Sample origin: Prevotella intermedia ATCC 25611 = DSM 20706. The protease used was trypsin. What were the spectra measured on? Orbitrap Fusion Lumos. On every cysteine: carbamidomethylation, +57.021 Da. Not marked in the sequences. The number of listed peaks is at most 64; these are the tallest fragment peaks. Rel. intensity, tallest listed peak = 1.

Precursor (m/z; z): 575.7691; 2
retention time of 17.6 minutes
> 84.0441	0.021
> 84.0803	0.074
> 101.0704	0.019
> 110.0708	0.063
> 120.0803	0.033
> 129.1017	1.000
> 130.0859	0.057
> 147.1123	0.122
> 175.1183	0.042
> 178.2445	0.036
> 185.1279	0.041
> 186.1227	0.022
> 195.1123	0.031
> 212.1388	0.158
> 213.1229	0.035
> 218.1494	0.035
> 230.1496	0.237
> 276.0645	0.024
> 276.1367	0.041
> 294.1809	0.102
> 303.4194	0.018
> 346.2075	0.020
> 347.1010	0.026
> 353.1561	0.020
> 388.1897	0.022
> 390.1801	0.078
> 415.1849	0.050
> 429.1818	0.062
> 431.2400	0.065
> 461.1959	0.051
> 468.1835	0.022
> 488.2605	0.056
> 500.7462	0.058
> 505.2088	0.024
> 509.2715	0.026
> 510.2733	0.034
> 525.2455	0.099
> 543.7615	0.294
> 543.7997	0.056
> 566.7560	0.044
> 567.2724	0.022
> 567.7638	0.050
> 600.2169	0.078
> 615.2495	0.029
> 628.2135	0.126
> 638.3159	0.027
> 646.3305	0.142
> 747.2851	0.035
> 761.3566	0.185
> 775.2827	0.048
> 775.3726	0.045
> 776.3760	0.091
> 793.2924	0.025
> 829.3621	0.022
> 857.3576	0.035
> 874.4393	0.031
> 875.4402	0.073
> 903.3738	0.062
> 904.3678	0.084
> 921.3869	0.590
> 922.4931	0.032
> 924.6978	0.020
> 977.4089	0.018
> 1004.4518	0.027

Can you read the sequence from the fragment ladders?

For precursor m/z 575.7691 and charge 2+: neutral mass 1149.524 Da.

The y series is read from the C-terminus and starts from water plus a proton (19.018):
y1 147.1123: +128.0945 = K
y2 294.1809: +147.0686 = F
y3 431.2400: +137.0591 = H
y4 488.2605: +57.0205 = G
y6 646.3305: +158.0700 = maybe A + S, or G + T; order not shown
y7 761.3566: +115.0261 = D
y8 921.3869: +160.0303 = C(+57.02)
The whole peptide (MH+) lies 229.14 above the last y ion, matching maybe K + T; order not shown

b ladder as read from the N-terminus, with a proton (1.007) as the base:
b2 230.1496: +229.1423 = maybe K + T; order not shown
b3 390.1801: +160.0305 = C(+57.02)
b4 505.2088: +115.0287 = D
b 857.3576: +352.1488 = unidentified residues
Taking water and the last b ion from MH+ leaves 275.16 = maybe F + K; order not shown

So far the sequence reads <229.1423>CD<158.0700>GHFK, with masses in place of the unread parts.

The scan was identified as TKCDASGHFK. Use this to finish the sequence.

229.1423: TK, 229.143 by calculation
158.0700: AS, 158.069 by calculation
Peptide mass: 1149.524 Da (calculated).

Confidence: secure, 99%
Ion assignments: Imm-K-NH3 (84.0803), Imm-H (110.0708), Imm-F (120.0803), y_1-H2O (129.1017), y_1-NH3 (130.0859), y_1 (147.1123), b_2-H2O (212.1388), b_2-NH3 (213.1229), b_2 (230.1496), int(CD) (276.0645), y_2 (294.1809), int(CDA) (347.1010), int(ASGH) (353.1561), b_3 (390.1801), b_8++ (429.1818), y_3 (431.2400), y_8++ (461.1959), y_4 (488.2605), b_4 (505.2088), y_9++ (525.2455), y_6 (646.3305), y_7 (761.3566), a_8 (829.3621), b_8 (857.3576), y_8-H2O (903.3738), y_8-NH3 (904.3678), y_8 (921.3869)
Likely interfering peptide: M[+15.9949]KVHEYQAK, charge 2, m/z 575.29; its peaks: y_2 (218.1494), b_2 (276.1367), y_3 (346.2075), y_4 (509.2715), y_5 (638.3159), y_6 (775.3726), y_7 (874.4393)